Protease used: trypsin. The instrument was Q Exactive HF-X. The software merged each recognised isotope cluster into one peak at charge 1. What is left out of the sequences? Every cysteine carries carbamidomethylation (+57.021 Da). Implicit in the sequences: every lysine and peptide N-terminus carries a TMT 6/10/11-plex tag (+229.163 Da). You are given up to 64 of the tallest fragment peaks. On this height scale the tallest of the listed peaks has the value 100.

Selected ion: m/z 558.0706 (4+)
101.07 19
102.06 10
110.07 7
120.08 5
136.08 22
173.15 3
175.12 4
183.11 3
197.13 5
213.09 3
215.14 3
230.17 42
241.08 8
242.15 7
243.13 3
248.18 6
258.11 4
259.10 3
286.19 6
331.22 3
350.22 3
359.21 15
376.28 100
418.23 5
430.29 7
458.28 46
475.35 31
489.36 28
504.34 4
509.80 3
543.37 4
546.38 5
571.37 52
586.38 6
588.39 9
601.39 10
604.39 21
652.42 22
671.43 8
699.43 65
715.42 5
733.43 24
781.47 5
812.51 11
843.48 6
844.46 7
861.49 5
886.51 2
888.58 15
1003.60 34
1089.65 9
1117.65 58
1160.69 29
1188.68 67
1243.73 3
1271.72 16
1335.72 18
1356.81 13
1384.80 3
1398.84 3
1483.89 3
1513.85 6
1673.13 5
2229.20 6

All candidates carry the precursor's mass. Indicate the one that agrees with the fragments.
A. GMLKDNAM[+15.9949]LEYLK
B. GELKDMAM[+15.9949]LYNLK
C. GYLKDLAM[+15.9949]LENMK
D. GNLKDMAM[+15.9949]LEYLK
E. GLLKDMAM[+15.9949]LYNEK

A fits best. A count of matched b and y ions gives 10 for A, 2 for B, 1 for C, 7 for D and 1 for E.

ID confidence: 99%
Interpreted peaks: imm E 102.06, imm Y 136.08, whole tag 230.17, y1 376.28, b2 418.23, y2 489.36, internal LKD 586.38, y3 652.42, y4 781.47, b4 888.58, b5 1003.60, a6 1089.65, b6 1117.65, a7 1160.69, b7 1188.68, b8-CH4SO 1271.72, b8 1335.72, b9-CH4SO 1384.80, b10-CH4SO 1513.85